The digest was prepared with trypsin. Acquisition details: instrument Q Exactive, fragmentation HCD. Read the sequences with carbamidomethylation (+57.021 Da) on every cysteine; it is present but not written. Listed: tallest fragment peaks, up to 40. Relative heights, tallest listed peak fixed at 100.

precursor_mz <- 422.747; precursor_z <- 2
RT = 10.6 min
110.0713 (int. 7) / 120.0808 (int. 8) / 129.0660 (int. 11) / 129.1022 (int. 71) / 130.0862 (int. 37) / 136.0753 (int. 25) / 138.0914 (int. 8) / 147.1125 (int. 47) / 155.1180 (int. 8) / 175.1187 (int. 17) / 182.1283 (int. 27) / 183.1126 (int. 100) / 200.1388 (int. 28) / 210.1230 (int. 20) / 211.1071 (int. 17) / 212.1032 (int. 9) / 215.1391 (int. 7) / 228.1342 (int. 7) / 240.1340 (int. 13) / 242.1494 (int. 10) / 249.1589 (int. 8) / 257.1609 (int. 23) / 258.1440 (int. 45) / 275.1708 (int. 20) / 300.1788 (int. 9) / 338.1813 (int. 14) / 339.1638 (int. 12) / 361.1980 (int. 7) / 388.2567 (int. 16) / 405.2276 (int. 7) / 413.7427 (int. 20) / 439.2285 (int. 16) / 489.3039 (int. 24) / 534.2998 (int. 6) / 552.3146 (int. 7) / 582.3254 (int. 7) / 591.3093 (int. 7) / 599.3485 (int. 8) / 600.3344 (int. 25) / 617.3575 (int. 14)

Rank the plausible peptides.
{"QVQTLQK": "99%"}

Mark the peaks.
y1-H2O: 129.1022
y1-NH3: 130.0862
y1: 147.1125
a2: 200.1388
b2-H2O: 210.1230
b2-NH3: 211.1071
int TL: 215.1391
b2: 228.1342
int LQ: 242.1494
y2-H2O: 257.1609
y2-NH3: 258.1440
y2: 275.1708
y5-H2O^2+: 300.1788
b3-H2O: 338.1813
b3-NH3: 339.1638
y3: 388.2567
precursor-H2O^2+: 413.7427
b4-H2O: 439.2285
y4: 489.3039
b5-H2O: 552.3146
y5-H2O: 599.3485
y5-NH3: 600.3344
y5: 617.3575

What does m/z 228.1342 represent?
The ion observed at m/z 228.1342 is b2. It represents the first 2 residues (QV), charge 1+.